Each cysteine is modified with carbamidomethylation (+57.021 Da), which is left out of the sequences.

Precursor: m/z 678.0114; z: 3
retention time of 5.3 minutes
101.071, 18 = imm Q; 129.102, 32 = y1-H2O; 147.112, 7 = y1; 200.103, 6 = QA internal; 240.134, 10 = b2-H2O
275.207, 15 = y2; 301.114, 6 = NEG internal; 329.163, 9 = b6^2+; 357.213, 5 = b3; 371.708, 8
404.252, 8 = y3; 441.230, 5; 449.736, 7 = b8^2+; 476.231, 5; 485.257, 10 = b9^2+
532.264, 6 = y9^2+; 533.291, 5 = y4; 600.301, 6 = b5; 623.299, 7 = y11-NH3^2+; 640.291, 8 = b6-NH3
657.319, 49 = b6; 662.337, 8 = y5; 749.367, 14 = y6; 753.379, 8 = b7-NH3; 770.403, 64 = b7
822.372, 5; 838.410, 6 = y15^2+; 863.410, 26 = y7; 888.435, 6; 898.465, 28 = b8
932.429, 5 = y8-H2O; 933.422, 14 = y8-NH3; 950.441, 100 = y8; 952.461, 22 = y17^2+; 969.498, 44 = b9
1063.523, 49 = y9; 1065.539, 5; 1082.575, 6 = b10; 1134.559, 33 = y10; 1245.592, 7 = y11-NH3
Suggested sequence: KEVNEGIQALSNSEEEKK (almost certain)
Molecular formula: C84H142N24O34; Precursor error: +0.2 ppm; Intensity explained: 95%; Cleavages seen: 15 of 17; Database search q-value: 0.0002; Residues whose order the peaks leave open: E2-V3, N4-E5

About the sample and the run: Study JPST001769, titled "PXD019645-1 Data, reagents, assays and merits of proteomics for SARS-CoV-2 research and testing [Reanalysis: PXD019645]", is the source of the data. Proteins were subjected to digestion with trypsin. The instrument was Orbitrap Fusion Lumos.